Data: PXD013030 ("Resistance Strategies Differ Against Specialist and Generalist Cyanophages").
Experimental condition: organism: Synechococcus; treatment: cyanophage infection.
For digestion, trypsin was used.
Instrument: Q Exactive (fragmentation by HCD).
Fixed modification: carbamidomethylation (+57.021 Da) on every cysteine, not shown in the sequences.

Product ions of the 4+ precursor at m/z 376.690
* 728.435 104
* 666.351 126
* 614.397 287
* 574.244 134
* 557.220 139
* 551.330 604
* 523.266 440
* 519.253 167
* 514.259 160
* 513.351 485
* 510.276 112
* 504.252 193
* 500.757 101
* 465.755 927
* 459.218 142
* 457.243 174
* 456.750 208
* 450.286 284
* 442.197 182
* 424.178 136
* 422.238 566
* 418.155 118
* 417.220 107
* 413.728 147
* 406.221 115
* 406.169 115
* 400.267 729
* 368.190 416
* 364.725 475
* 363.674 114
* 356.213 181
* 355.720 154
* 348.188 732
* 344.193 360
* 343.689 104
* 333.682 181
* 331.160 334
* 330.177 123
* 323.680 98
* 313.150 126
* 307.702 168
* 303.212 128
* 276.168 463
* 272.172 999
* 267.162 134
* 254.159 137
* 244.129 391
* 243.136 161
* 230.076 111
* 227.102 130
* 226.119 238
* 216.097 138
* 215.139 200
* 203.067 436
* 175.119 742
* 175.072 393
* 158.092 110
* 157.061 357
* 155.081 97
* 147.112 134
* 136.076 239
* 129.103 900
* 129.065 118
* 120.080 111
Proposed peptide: KDSQDSDNTIKPR, 99%
Modified residues: none
Formula: C60H102N20O25
Explained intensity: 60%
Backbone bonds with an ion: 11 of 12
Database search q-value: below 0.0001
Measured neutral mass: 1502.731 Da
Order taken from the database: K1-D2
Fragment matches: {"y1-NH3": 158.09, "int(DS-CO)": 175.07, "y1": 175.12, "int(DS)": 203.07, "int(TI)": 215.14, "int(SQ)": 216.10, "b2-H2O": 226.12, "b2-NH3": 227.10, "int(DN)": 230.08, "b2": 244.13, "y2-H2O": 254.16, "y2": 272.17, "y5^2": 307.70, "b3-H2O": 313.15, "b3": 331.16, "y6-H2O^2": 355.72, "y6-NH3^2": 356.21, "y6^2": 364.73, "y3": 400.27, "y7-NH3^2": 413.73, "int(SQDS)": 418.16, "y7^2": 422.24, "b4-NH3": 442.20, "y8-H2O^2": 456.75, "y8-NH3^2": 457.24, "b4": 459.22, "y8^2": 465.76, "y4": 513.35, "y9-H2O^2": 514.26, "y9^2": 523.27, "b5-NH3": 557.22, "b5": 574.24, "y5": 614.40, "y6": 728.44}